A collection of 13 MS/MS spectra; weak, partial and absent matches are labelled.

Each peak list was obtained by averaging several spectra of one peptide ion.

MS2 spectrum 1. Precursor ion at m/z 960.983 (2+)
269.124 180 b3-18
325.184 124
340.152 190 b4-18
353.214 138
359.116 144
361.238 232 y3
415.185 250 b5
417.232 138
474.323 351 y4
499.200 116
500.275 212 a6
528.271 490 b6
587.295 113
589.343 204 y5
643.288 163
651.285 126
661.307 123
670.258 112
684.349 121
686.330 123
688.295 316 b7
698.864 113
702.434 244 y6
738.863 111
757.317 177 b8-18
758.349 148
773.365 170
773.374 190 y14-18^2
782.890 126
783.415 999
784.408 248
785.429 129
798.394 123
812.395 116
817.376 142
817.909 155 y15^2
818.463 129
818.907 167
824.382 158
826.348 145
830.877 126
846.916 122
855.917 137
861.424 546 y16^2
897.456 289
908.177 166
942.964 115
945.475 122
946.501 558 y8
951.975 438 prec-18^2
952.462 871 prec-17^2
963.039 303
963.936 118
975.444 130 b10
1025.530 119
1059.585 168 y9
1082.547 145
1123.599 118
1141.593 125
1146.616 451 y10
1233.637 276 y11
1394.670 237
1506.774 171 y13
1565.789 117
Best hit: AQSAGLC[+57.0215]SSIEDLDLTIK
Estimated probability: 99%
Competing matches: n/a
Theoretical neutral mass: 1919.9510 Da
Backbone bonds with an ion: 12 of 17

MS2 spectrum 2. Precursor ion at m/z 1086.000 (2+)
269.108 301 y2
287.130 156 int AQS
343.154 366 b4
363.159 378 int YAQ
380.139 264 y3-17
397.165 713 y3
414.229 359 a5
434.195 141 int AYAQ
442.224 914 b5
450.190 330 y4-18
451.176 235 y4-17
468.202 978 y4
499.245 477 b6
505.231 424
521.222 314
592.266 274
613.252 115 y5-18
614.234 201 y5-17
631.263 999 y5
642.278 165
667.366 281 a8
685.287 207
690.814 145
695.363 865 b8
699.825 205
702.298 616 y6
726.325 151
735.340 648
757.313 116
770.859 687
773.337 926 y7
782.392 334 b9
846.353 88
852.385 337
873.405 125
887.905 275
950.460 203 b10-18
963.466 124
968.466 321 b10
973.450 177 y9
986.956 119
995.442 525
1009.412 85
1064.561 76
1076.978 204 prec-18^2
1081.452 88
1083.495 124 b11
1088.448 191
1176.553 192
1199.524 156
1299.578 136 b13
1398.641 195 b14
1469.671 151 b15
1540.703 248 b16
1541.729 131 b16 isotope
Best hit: ADVGVGPVSWDDTVAAYAQSY
Estimated probability: 99%
Competing matches: n/a
Theoretical neutral mass: 2169.9855 Da
Backbone bonds with an ion: 15 of 20

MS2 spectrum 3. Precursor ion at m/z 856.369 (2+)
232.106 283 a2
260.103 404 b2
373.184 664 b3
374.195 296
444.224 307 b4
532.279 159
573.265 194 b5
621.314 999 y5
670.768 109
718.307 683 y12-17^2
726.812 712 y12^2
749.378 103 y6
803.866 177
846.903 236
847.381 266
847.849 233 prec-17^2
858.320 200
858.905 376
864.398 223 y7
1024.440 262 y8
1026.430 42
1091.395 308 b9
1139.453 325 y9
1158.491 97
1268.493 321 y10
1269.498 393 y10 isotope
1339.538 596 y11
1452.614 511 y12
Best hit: C[+57.0215]VLAEDC[+57.0215]DQPDYVK
Estimated probability: 99%
Competing matches: n/a
Theoretical neutral mass: 1710.7229 Da
Backbone bonds with an ion: 8 of 13

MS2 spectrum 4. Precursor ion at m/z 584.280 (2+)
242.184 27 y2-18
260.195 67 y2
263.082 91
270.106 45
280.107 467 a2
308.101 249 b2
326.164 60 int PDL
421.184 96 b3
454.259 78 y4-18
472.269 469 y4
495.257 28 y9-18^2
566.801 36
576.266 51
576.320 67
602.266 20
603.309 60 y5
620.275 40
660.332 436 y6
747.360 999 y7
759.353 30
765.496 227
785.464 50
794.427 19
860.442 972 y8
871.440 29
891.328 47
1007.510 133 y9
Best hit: C[+57.0215]FLSGMPDLK
Estimated probability: 99%
Competing matches: n/a
Theoretical neutral mass: 1166.5464 Da
Backbone bonds with an ion: 7 of 9

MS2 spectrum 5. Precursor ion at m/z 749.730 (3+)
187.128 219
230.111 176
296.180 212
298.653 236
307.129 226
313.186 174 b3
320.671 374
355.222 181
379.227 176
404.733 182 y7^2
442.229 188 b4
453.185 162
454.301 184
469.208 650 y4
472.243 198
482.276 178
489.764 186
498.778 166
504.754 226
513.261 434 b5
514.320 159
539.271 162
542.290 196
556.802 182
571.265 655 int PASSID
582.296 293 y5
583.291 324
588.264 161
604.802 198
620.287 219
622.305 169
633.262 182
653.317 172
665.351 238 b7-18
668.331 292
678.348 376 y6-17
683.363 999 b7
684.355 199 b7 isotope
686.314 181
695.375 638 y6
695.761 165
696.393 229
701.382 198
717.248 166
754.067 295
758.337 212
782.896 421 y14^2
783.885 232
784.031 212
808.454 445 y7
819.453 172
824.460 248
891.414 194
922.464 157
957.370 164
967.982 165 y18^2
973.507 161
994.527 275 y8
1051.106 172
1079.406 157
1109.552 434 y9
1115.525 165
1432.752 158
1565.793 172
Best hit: ALQEAGLPASSIDWLLLHQAN
Estimated probability: 99%
Competing matches: n/a
Theoretical neutral mass: 2246.1695 Da
Backbone bonds with an ion: 10 of 20

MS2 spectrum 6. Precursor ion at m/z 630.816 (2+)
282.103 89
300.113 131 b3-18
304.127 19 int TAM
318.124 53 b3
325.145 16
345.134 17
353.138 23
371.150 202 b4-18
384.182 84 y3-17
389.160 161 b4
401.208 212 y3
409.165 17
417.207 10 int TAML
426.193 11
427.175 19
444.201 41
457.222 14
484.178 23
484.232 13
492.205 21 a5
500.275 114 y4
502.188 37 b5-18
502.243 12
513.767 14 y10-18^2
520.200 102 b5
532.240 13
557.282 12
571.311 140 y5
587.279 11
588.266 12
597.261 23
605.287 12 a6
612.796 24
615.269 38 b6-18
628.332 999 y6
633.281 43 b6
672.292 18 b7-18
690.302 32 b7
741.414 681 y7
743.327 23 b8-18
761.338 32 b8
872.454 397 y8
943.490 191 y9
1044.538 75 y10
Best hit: DTTAMLGAVPER
Estimated probability: 99%
Competing matches: n/a
Theoretical neutral mass: 1259.6180 Da
Backbone bonds with an ion: 8 of 11

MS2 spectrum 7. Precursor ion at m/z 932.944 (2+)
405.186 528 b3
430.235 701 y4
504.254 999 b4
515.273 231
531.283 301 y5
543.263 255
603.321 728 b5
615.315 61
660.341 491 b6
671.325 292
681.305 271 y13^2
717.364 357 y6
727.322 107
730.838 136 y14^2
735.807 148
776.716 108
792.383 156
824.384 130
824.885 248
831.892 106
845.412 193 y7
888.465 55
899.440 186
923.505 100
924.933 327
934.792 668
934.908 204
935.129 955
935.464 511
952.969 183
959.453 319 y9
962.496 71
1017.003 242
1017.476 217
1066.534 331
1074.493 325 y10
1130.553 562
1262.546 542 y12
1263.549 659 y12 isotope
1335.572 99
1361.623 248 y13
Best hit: AFWVVGMDGGQWTPASR
Estimated probability: 99%
Competing matches: n/a
Theoretical neutral mass: 1863.8726 Da
Backbone bonds with an ion: 10 of 16

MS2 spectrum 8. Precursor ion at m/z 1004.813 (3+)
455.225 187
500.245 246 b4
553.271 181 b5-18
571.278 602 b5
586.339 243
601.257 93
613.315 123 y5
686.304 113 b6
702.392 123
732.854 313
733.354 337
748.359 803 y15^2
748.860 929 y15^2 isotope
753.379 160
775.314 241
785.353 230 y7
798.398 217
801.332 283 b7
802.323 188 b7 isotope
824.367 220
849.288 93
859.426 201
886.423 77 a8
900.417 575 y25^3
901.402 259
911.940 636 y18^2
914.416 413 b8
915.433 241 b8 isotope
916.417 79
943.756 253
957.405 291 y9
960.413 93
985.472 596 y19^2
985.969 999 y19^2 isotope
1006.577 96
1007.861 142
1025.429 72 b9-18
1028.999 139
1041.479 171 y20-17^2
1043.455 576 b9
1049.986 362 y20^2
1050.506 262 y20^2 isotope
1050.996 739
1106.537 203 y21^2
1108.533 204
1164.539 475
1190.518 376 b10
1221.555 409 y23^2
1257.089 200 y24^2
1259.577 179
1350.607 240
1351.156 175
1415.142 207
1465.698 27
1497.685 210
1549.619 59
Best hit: ALEWADDLEFPMVPTGGLLGDGDAMVHR
Estimated probability: 90%
Competing matches: n/a
Theoretical neutral mass: 3011.4157 Da
Backbone bonds with an ion: 12 of 27

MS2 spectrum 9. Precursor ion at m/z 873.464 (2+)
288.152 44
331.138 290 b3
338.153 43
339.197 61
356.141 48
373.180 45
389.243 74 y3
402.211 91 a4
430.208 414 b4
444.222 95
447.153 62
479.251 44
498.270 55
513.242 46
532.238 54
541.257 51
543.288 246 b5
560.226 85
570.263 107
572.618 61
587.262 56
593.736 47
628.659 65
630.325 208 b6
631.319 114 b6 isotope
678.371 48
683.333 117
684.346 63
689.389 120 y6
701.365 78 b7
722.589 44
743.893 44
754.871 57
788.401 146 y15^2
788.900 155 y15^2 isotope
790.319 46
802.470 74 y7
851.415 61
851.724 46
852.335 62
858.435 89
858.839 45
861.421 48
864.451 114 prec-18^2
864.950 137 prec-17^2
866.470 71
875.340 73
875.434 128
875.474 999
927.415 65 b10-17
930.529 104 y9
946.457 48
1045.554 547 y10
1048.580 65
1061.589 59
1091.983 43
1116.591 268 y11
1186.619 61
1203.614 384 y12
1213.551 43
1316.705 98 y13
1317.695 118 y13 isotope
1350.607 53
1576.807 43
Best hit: AVC[+57.0215]VLSAN[+0.9840]GAISNVTLR
Estimated probability: 99%
Competing matches: n/a
Theoretical neutral mass: 1744.9142 Da
Backbone bonds with an ion: 10 of 16

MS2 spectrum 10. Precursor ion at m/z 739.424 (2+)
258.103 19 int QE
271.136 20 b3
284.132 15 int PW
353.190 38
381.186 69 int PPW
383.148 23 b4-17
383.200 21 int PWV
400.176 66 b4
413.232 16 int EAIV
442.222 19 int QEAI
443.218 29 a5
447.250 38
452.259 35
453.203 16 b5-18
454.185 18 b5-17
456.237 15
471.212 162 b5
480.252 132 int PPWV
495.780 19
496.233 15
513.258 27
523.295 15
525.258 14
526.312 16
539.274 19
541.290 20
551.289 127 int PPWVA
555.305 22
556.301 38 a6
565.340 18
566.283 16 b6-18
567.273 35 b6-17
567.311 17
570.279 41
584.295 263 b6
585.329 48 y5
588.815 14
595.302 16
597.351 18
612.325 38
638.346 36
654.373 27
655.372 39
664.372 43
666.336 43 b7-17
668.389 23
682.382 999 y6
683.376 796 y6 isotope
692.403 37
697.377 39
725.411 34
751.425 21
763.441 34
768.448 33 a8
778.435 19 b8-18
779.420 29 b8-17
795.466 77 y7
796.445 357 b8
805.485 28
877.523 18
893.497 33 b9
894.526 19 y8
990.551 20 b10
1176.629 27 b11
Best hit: AAQEAIVLPPWVAL
Estimated probability: 50%
Competing matches: AAQEAIVIPPWVAL, probability 50%
The I/L forms fit the peaks equally well.

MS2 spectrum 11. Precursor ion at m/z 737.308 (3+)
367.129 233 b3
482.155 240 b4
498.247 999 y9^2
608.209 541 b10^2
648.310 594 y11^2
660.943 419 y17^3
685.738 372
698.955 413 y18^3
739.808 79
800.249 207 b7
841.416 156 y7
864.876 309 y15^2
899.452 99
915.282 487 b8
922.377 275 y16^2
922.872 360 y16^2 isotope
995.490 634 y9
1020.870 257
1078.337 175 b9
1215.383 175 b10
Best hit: DNHDSAC[+57.0215]DYHPGPAVFHDR
Estimated probability: 90%
Competing matches: n/a
Theoretical neutral mass: 2208.9032 Da
Backbone bonds with an ion: 9 of 18

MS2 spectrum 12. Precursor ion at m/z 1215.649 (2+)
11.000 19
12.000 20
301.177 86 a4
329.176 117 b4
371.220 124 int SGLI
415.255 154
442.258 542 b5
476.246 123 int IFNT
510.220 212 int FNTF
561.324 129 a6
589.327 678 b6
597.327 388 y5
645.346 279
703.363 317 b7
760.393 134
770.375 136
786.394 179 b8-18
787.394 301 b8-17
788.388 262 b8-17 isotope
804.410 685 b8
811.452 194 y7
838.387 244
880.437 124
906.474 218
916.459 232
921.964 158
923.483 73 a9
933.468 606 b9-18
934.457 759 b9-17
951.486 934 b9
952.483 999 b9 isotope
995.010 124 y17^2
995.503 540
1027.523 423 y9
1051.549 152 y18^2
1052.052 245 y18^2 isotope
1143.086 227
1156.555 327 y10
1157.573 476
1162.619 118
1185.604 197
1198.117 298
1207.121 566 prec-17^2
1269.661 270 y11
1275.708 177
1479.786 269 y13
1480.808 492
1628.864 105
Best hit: ASGLIFNTFPLIETDTLAEIHK
Estimated probability: 99%
Competing matches: n/a
Theoretical neutral mass: 2429.2842 Da
Backbone bonds with an ion: 11 of 21

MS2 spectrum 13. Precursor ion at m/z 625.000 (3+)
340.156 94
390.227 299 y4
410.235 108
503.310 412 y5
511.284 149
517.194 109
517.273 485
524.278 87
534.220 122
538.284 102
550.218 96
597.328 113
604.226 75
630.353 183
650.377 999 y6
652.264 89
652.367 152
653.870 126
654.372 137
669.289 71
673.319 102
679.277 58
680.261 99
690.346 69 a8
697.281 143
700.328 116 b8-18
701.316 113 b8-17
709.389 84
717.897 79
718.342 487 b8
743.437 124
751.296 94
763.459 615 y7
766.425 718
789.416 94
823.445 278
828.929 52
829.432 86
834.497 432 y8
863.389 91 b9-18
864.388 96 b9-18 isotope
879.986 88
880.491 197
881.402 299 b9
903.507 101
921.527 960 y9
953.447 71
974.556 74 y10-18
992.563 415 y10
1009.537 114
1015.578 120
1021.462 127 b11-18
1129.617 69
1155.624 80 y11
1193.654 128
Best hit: ALFGGTGNYASALFLTAAK
Estimated probability: 90%
Competing matches: n/a
Theoretical neutral mass: 1871.9781 Da
Backbone bonds with an ion: 8 of 18

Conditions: The sample analysed here came from Zea mays. The fragmentation method was CID.